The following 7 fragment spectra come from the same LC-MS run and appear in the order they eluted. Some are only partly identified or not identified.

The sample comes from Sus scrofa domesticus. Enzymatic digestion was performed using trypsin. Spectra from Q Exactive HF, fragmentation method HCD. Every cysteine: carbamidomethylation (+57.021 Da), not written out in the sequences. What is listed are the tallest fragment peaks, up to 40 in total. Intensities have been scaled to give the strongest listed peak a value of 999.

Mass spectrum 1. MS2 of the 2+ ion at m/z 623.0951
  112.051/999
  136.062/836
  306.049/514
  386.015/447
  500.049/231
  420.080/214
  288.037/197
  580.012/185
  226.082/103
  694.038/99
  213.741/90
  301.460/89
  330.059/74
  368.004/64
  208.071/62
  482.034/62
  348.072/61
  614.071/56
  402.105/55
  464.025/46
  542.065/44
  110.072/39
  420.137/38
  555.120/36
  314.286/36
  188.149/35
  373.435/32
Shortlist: none found

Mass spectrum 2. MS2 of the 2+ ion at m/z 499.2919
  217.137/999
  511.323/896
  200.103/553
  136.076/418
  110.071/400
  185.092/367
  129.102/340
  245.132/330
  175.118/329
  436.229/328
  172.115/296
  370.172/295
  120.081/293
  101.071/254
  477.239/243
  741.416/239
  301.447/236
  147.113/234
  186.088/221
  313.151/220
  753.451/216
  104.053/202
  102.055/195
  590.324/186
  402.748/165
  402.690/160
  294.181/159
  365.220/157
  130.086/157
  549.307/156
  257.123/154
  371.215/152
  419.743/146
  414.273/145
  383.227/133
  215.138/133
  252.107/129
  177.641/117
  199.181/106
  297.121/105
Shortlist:
  MLLEPPVAK 0.75
Labelled peaks:
  217.137/999 "a2"
  511.323/896 "y5"
  200.103/553 "unknown"
  136.076/418 "unknown"
  110.071/400 "unknown"
  185.092/367 "unknown"
  129.102/340 "y1-H2O"
  245.132/330 "b2"
  175.118/329 "unknown"
  436.229/328 "unknown"
  172.115/296 "unknown"
  370.172/295 "unknown"
  120.081/293 "unknown"
  101.071/254 "unknown"
  477.239/243 "unknown"
  741.416/239 "unknown"
  301.447/236 "unknown"
  147.113/234 "y1"
  186.088/221 "unknown"
  313.151/220 "unknown"
  753.451/216 "y7"
  104.053/202 "immonium M"
  102.055/195 "immonium E"
  590.324/186 "unknown"
  402.748/165 "unknown"
  402.690/160 "unknown"
  294.181/159 "PPV internal"
  365.220/157 "PPVA internal"
  130.086/157 "y1-NH3"
  549.307/156 "unknown"
  257.123/154 "unknown"
  371.215/152 "unknown"
  419.743/146 "unknown"
  414.273/145 "y4"
  383.227/133 "unknown"
  215.138/133 "unknown"
  252.107/129 "unknown"
  177.641/117 "unknown"
  199.181/106 "unknown"
  297.121/105 "unknown"

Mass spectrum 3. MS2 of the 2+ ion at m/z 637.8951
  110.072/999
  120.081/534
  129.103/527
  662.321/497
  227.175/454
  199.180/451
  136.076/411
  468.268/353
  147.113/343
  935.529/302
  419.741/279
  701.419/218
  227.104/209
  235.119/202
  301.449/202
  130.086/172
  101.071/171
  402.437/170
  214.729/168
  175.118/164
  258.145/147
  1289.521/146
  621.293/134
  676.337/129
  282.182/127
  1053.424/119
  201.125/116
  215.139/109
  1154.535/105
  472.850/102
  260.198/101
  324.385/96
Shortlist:
  LILPHVDVQLK 0.95
Labelled peaks:
  110.072/999 "immonium H"
  120.081/534 "unknown"
  129.103/527 "y1-H2O"
  662.321/497 "unknown"
  227.175/454 "b2"
  199.180/451 "a2"
  136.076/411 "unknown"
  468.268/353 "y8 2+"
  147.113/343 "y1"
  935.529/302 "y8"
  419.741/279 "y7 2+"
  701.419/218 "y6"
  227.104/209 "unknown"
  235.119/202 "PH internal"
  301.449/202 "unknown"
  130.086/172 "y1-NH3"
  101.071/171 "immonium Q"
  402.437/170 "unknown"
  214.729/168 "unknown"
  175.118/164 "unknown"
  258.145/147 "unknown"
  1289.521/146 "unknown"
  621.293/134 "unknown"
  676.337/129 "PHVDVQ internal"
  282.182/127 "unknown"
  1053.424/119 "unknown"
  201.125/116 "unknown"
  215.139/109 "unknown"
  1154.535/105 "unknown"
  472.850/102 "unknown"
  260.198/101 "y2"
  324.385/96 "unknown"

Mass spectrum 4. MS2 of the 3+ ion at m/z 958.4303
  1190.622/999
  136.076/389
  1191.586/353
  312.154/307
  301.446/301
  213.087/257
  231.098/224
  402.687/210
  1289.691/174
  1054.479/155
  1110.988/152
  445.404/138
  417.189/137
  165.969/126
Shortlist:
  ETVYCLNDDDETEVPKEDTIQGFR 0.60
Labelled peaks:
  1190.622/999 "y10"
  136.076/389 "immonium Y"
  1191.586/353 "unknown"
  312.154/307 "b3-H2O"
  301.446/301 "unknown"
  213.087/257 "b2-H2O"
  231.098/224 "b2"
  402.687/210 "unknown"
  1289.691/174 "y11"
  1054.479/155 "y18 2+"
  1110.988/152 "unknown"
  445.404/138 "unknown"
  417.189/137 "unknown"
  165.969/126 "unknown"

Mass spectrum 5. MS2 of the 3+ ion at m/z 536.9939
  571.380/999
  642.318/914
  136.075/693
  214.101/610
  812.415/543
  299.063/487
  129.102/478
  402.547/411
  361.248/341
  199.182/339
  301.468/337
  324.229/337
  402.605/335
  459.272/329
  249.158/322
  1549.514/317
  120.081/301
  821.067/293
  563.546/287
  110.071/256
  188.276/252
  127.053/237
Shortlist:
  ERLNELGLLPLLTK 0.90
Labelled peaks:
  571.380/999 "y5"
  642.318/914 "b5"
  136.075/693 "unknown"
  214.101/610 "unknown"
  812.415/543 "b7"
  299.063/487 "unknown"
  129.102/478 "y1-H2O"
  402.547/411 "unknown"
  361.248/341 "y3"
  199.182/339 "unknown"
  301.468/337 "unknown"
  324.229/337 "LLP internal"
  402.605/335 "unknown"
  459.272/329 "unknown"
  249.158/322 "unknown"
  1549.514/317 "unknown"
  120.081/301 "unknown"
  821.067/293 "unknown"
  563.546/287 "unknown"
  110.071/256 "unknown"
  188.276/252 "unknown"
  127.053/237 "unknown"

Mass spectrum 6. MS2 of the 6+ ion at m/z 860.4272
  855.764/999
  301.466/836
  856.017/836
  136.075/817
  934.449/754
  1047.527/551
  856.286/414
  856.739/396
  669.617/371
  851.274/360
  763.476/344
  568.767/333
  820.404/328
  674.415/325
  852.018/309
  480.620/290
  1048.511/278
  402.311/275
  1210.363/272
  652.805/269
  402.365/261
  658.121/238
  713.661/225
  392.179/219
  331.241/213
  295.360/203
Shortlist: no reliable match

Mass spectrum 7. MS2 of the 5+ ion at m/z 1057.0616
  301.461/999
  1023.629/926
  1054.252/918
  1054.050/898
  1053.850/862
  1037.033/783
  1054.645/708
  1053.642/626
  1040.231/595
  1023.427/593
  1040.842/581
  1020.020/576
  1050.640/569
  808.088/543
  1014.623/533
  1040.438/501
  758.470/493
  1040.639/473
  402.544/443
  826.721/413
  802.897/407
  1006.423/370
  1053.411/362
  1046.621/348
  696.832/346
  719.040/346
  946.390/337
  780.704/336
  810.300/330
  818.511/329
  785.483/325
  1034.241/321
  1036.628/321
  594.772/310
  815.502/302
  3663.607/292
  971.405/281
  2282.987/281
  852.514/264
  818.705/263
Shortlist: no reliable match